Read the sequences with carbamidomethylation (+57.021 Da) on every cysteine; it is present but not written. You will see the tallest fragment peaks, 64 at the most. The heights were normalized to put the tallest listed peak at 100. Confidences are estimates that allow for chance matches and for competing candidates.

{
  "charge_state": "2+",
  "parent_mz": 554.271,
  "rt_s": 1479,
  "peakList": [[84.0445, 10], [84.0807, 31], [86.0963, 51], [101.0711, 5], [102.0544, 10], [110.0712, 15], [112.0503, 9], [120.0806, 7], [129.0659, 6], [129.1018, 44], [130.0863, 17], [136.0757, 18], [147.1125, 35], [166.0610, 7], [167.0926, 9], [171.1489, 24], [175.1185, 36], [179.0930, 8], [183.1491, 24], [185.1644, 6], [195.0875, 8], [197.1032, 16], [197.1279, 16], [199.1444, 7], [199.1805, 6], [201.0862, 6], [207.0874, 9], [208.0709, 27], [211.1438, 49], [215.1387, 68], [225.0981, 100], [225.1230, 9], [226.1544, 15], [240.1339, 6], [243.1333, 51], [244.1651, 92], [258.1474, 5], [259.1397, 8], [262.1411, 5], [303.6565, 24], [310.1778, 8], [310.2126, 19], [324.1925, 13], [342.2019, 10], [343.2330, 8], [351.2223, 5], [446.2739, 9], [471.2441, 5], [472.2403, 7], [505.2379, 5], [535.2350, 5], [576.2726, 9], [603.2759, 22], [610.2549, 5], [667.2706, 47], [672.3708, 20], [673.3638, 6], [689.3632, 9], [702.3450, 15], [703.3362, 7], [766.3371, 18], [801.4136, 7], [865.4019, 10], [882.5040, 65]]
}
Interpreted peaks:
147.1125: y1 +K
262.1411: y2 +D
610.2549: y5 +SNM(ox)
667.2706: y6 +G
766.3371: y7 +V
865.4019: y8 +V
243.1333: b2 +EI
342.2019: b3 +V
129.1018: y1-H2O
130.0863: y1-NH3
603.2759: y6-CH4SO
702.3450: y7-CH4SO
801.4136: y8-CH4SO
225.1230: b2-H2O
324.1925: b3-H2O
102.0544: a1
215.1387: a2
84.0445: immonium E-H2O
84.0807: immonium K-NH3
86.0963: immonium L/I
Plausible peptides:
1. EIVVGSNM(ox)DK | 99%
Mods: oxidation on M8 | Calculated monoisotopic mass: 1106.5278 Da | Matched intensity: 39% | Cleavages seen: 6 of 9 | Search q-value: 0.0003 | Measured neutral mass: 1106.527 Da

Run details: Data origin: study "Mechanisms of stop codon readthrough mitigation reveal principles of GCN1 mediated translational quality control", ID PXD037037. The study's record names Caenorhabditis elegans and Homo sapiens. The peptides result from digestion with trypsin. Instrument: Q Exactive HF; fragmentation: HCD.